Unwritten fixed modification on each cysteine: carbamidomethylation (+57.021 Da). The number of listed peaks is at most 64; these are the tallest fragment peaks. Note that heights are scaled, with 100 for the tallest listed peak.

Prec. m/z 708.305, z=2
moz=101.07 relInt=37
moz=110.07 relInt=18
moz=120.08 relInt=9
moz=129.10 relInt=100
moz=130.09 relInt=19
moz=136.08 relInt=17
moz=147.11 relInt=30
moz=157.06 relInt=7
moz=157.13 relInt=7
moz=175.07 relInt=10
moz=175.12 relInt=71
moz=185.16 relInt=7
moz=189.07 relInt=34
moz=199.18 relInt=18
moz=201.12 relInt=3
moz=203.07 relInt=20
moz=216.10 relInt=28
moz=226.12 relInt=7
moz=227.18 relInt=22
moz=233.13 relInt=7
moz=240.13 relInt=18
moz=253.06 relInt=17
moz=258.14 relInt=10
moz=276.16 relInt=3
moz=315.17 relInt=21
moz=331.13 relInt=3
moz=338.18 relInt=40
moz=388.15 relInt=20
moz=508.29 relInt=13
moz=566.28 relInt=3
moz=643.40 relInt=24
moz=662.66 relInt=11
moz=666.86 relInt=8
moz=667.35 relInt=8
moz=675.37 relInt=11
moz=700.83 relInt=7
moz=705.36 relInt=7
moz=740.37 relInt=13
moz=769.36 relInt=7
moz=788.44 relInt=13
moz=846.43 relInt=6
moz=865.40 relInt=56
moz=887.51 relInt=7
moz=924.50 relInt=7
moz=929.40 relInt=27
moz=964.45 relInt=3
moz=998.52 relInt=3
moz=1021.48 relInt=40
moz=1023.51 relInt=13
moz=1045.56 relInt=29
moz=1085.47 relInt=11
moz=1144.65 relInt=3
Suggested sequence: SDQGVCNM[Oxidation]AVYR - confident
Explained intensity: 40%
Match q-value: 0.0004
Source protein: ABC transporter-like protein (LMXM_23_0380, E9AW42)
Observed mass: 1414.595 Da
Peak assignments: 101.07 immonium Q | 136.08 immonium Y | 175.07 a2 | 175.12 y1 | 203.07 b2 | 331.13 b3 | 338.18 y2 | 388.15 b4 | 508.29 y4 | 769.36 y6 | 865.40 y7-CH4SO | 929.40 y7 | 1021.48 y9-CH4SO | 1085.47 y9

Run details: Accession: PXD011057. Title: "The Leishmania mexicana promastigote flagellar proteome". The material is from Leishmania mexicana MHOM/GT/2001/U1103. Experimental condition: run type: fraction series; time: promastigote stage; material: deflagellated cell bodies; extract: detergent-soluble (1% octylglucoside supernatant); fraction: gel slice 3. Protease for the digest: trypsin. MS/MS acquired on Q Exactive.